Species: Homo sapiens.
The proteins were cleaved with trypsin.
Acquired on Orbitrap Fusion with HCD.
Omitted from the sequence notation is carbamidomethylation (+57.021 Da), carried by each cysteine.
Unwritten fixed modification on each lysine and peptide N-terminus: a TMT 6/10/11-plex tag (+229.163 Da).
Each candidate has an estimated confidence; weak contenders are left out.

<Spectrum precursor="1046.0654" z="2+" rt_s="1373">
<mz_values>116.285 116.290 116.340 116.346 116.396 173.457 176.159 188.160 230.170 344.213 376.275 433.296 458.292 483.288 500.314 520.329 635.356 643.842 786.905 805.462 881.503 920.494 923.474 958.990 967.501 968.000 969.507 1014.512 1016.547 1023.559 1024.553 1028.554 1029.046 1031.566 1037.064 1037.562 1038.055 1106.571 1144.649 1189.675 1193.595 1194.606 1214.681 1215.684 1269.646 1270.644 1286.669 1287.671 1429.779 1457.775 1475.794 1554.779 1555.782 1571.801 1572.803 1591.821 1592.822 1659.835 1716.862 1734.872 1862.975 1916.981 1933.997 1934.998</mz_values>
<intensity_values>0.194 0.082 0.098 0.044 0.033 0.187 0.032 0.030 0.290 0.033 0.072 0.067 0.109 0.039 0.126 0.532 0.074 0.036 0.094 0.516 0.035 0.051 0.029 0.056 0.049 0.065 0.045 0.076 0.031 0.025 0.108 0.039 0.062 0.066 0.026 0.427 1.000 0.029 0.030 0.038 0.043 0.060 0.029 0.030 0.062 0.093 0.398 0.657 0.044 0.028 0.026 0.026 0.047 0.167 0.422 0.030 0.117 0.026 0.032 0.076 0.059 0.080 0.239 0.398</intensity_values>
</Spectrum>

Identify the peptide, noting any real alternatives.
1) NRPTSISWDGLDSGK (confidence 0.99)

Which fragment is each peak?
230.17 (intact tag); 344.21 (b1); 376.28 (y1); 433.30 (y2); 483.29 (b2-NH3); 500.31 (b2); 520.33 (y3); 635.36 (y4); 643.84 (b9++); 805.46 (y6); 881.50 (b6-NH3); 920.49 (y7); 1037.06 (parent-H2O++); 1037.56 (parent-NH3++); 1038.06 (parent-NH3++ 13C); 1106.57 (y8); 1193.60 (y9); 1194.61 (y9 13C); 1269.65 (b9-NH3); 1270.64 (b9-NH3 13C); 1286.67 (b9); 1554.78 (b12-NH3); 1555.78 (b12-NH3 13C); 1571.80 (b12); 1591.82 (y13)

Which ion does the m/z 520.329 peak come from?
The identity of the m/z 520.329 peak is y3: the last 3 residues (SGK), charge 1+.